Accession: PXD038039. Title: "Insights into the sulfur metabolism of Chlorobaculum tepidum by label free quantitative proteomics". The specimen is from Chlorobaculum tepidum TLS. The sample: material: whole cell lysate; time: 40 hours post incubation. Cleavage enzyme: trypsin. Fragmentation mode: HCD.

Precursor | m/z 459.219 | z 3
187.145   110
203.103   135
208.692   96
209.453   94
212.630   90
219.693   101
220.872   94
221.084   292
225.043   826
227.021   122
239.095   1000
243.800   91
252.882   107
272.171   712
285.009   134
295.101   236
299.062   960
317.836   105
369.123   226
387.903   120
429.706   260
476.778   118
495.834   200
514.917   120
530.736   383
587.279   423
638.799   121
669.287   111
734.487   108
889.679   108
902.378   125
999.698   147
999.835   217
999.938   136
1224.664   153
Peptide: TTISDDRGEEPR, 90%
Chemical formula: C54H90N18O24
Monoisotopic mass: 1374.6375 Da
Share of listed intensity explained: 23%
Bonds covered: 5 of 11
Taxon: Chlorobaculum tepidum
Neutral mass: 1374.635 Da
Residues the ladder does not order: S4-D5, D6-R7, G8-E10, P11-R12
Annotated peaks: 272.171 is y2, 587.279 is y5, 429.706 is y7^2, 530.736 is y9^2, 203.103 is b2